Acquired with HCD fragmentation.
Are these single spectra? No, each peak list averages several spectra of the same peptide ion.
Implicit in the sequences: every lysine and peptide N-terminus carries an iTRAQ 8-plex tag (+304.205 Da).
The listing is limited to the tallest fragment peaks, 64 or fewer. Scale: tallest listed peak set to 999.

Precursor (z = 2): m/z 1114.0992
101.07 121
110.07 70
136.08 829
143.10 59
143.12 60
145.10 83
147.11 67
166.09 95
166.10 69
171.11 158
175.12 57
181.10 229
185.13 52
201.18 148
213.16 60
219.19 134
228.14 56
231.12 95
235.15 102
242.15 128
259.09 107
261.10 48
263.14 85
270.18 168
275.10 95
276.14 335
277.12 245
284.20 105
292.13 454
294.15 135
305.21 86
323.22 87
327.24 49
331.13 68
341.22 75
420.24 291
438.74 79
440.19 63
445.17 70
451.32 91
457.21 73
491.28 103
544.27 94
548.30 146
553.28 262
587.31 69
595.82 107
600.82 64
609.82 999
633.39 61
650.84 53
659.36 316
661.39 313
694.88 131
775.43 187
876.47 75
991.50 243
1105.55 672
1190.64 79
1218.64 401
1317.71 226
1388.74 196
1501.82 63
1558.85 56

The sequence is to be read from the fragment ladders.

Taking the precursor at m/z 1114.0992 with its charge of 2+, we get a neutral mass of 2226.184 Da.

Stepping through the y ions from the C-terminus, beginning from water plus a proton (19.018):
y1 166.09: +147.07 = F
y2 294.15: +128.06 = Q
y3 457.21: +163.06 = Y
MH+ exceeds the last y ion by 1769.98, corresponding to a stretch of undetermined residues

b ladder, starting at 1.007 for a proton, read from the N-terminus:
b1 420.24: +419.23 = D with the terminal +304.21
b2 491.28: +71.04 = A
b3 548.30: +57.02 = G
b4 661.39: +113.09 = L/I
b5 775.43: +114.04 = N
b6 876.47: +101.04 = T
b7 991.50: +115.03 = D
b8 1105.55: +114.05 = N
b9 1218.64: +113.09 = L/I
b10 1317.71: +99.07 = V
b11 1388.74: +71.03 = A
b12 1501.82: +113.08 = L/I
b13 1558.85: +57.03 = G

b 1558.85 plus y 457.21 differs from the neutral mass plus two protons by 212.14 = a gap (could be L/I + V, in either order)

Putting the steps together: DAGLNTDNLVALG{212.14}YQF. This is not a full sequence. I and L are not distinguished.

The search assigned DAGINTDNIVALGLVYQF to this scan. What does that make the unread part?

The gap of 212.14 is LV, calculated 212.152.
Peptide mass: 2226.184 Da (calculated).

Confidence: firm
Marked peaks: 101.07 immonium Q, 136.08 immonium Y, 143.12 internal GI-CO, 166.09 y1, 171.11 internal GI, 185.13 internal AL, 213.16 internal IV, 228.14 internal IN, 235.15 internal VY-CO, 242.15 internal AGI, 263.14 internal VY, 270.18 internal GLV, 276.14 y2-H2O, 277.12 y2-NH3, 284.20 internal IVA, 292.13 internal YQ, 294.15 y2, 305.21 intact tag, 331.13 internal NTD, 341.22 internal VALG, 420.24 b1, 440.19 y3-NH3, 445.17 internal NTDN, 457.21 y3, 491.28 b2, 548.30 b3, 633.39 a4, 661.39 b4, 775.43 b5, 876.47 b6, 991.50 b7, 1105.55 b8, 1190.64 a9, 1218.64 b9, 1317.71 b10, 1388.74 b11, 1501.82 b12, 1558.85 b13